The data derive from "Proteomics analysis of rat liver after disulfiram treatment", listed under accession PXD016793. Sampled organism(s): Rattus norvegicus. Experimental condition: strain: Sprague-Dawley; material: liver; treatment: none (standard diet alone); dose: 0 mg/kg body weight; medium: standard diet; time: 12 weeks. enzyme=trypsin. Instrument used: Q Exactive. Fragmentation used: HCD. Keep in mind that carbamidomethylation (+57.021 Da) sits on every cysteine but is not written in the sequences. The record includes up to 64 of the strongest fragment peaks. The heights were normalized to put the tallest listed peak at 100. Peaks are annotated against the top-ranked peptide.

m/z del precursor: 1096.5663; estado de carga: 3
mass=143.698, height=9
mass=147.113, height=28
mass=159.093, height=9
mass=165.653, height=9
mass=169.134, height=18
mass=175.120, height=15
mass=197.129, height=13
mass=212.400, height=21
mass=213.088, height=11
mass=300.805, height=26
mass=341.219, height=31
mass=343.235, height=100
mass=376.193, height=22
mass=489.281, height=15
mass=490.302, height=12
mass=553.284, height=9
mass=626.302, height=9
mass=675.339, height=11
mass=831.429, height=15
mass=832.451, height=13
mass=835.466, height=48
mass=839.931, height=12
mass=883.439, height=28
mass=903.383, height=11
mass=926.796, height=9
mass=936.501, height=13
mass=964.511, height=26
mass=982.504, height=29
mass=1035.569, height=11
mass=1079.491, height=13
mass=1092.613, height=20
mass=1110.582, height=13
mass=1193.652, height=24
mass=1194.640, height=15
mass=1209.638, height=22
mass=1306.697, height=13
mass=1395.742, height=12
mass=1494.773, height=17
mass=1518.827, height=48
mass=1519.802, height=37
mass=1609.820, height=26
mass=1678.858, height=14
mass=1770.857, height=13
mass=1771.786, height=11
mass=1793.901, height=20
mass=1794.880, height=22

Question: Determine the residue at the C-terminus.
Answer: K = lysine.

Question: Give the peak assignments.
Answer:
147.113,y1
169.134,internal PV-CO
197.129,internal PV
213.088,internal PD
343.235,y3
490.302,y4
675.339,b6
831.429,y14-NH3++
835.466,y7
839.931,y14++
883.439,b8
964.511,y8
982.504,b9
1092.613,y9
1110.582,b10
1193.652,y10
1209.638,b11
1395.742,b13
1518.827,y13
1609.820,b15
1678.858,y14
1793.901,y15

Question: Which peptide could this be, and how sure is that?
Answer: GLKDNFAHVQVSVVDCPDLTKEPFTFPVK 0.99

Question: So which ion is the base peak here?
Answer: The annotation at m/z 343.235 is y3, which stands for the last 3 residues (PVK), charge 1+.

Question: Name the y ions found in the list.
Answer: y1, y3, y4, y7, y8, y9, y10, y13, y14 and y15.

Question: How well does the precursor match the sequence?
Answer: A theoretical m/z of 1096.5638 puts the error at +2.3 ppm.